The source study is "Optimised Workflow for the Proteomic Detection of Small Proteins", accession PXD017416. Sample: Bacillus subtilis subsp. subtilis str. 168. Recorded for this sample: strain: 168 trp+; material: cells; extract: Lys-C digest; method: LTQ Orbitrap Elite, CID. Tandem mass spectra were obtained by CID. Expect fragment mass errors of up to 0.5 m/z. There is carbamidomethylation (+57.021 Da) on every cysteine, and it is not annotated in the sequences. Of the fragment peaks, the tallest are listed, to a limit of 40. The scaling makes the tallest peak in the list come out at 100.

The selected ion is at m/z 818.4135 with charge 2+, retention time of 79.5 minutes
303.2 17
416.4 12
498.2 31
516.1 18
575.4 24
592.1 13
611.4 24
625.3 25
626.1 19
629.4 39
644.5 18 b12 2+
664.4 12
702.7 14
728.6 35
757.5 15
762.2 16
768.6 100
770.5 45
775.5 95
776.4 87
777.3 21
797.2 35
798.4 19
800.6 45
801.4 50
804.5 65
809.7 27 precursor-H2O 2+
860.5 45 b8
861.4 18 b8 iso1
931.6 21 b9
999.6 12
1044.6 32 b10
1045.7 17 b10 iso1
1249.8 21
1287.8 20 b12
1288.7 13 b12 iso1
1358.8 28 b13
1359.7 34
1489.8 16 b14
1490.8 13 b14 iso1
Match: ARVISMSDAINEAMK (very likely, 90%)
Formula: C67H118N20O23S2
Mass error: +0.3 ppm
Explained intensity: 22%
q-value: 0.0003
Taxon: Bacillus subtilis
Observed mass: 1634.812 Da
Order taken from the database: A1-D8, N11-E12